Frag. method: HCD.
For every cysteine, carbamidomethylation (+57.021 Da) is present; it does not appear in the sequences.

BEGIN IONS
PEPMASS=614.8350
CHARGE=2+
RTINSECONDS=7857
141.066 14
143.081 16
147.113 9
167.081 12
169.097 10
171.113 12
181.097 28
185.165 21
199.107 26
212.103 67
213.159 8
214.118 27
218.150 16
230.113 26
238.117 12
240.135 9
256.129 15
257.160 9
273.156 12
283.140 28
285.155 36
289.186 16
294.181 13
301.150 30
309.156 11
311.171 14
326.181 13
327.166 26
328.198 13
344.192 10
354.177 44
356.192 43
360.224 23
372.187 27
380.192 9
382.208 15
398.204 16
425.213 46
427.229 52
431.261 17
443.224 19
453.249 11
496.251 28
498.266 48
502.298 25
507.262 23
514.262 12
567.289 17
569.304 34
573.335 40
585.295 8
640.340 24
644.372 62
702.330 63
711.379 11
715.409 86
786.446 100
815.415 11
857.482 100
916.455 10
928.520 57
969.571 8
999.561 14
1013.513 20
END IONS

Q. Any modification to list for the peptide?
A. No, nothing to report.

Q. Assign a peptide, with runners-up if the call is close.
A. ASAAAAAAAAAAAAAK
Confidence in the match: 99%

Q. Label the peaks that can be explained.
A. 786.446 -> y10 | 857.482 -> y11 | 715.409 -> y9 | 212.103 -> b3-H2O | 644.372 -> y8 | 928.520 -> y12 | 425.213 -> b6-H2O | 354.177 -> b5-H2O | 573.335 -> y7 | 285.155 -> int AAAA | 301.150 -> b4 | 496.251 -> b7-H2O | 283.140 -> b4-H2O | 214.118 -> int AAA | 372.187 -> b5 | 230.113 -> b3 | 502.298 -> y6 | 360.224 -> y4 | 443.224 -> b6 | 431.261 -> y5 | 567.289 -> b8-H2O | 218.150 -> y2 | 143.081 -> int AA | 289.186 -> y3 | 999.561 -> y13 | 141.066 -> b2-H2O | 273.156 -> a4 | 514.262 -> b7 | 344.192 -> a5 | 147.113 -> y1 | 585.295 -> b8

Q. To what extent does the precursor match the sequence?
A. Compared with the calculated m/z (614.8359), the error amounts to -1.4 ppm.